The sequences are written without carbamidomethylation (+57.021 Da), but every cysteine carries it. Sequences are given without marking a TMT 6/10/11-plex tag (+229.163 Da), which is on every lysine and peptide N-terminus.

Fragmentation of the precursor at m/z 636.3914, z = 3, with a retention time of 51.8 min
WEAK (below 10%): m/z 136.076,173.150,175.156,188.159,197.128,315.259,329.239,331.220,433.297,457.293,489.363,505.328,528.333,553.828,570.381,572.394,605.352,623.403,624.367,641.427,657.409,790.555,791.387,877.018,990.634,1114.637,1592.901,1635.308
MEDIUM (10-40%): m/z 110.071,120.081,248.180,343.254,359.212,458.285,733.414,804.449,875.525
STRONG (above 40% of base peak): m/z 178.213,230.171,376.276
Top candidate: EVFQALEAGKK - confident, 99%
Formula: C79[13C]12H150N17[15N]3O23 | Mass error: +1.4 ppm | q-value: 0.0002 | Protein's organism: Mus musculus
What each peak is: 376.276 -> y1, 790.555 -> y3, 990.634 -> y5, 359.212 -> b1, 458.285 -> b2, 605.352 -> b3, 733.414 -> b4, 804.449 -> b5, 331.220 -> a1, 120.081 -> imm. F, 230.171 -> cleaved tag

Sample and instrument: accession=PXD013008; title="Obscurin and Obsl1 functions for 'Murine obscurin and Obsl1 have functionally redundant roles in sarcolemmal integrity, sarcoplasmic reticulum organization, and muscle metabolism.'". Sampled organism(s): Mus musculus. Conditions of this sample: run type: fraction series; material: soleus muscle. Digestion enzyme: trypsin. How were the spectra acquired? On LTQ Orbitrap Elite, using HCD.